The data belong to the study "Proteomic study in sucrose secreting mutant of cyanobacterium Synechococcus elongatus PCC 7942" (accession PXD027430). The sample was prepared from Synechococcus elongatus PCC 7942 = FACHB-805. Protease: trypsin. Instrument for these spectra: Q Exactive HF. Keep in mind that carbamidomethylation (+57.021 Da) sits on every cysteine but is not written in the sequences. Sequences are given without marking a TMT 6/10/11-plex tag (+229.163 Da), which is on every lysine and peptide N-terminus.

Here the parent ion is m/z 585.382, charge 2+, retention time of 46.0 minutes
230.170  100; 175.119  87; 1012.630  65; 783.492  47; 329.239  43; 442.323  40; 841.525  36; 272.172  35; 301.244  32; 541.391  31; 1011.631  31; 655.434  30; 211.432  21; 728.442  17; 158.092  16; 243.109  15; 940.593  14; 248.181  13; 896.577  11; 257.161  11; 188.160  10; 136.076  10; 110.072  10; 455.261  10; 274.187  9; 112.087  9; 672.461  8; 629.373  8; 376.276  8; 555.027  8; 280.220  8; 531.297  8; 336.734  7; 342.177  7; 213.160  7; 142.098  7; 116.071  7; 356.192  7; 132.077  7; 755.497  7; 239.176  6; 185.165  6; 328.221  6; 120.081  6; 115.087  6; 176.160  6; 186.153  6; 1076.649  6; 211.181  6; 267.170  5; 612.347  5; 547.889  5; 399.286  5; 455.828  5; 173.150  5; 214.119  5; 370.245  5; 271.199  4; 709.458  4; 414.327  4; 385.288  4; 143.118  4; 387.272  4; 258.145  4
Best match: VIVNQIVR, probability 99%
Molecular formula: C50[13C]4H97N14[15N]O13
Monoisotopic mass: 1168.7495 Da
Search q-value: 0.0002
Observed mass: 1168.749 Da
Peak assignments: 112.087 = imm R-NH3, 158.092 = y(1)-NH3, 175.119 = y(1), 185.165 = int(IV-CO), 213.160 = int(IV), 214.119 = int(VN), 230.170 = whole tag, 243.109 = int(NQ), 257.161 = y(2)-NH3, 274.187 = y(2), 301.244 = a(1), 329.239 = b(1), 342.177 = int(VNQ), 356.192 = int(NQI), 370.245 = y(3)-NH3, 387.272 = y(3), 414.327 = a(2), 442.323 = b(2), 455.261 = int(IVNQ), 541.391 = b(3), 612.347 = y(5)-NH3, 629.373 = y(5), 655.434 = b(4), 728.442 = y(6), 755.497 = a(5), 783.492 = b(5), 841.525 = y(7), 896.577 = b(6)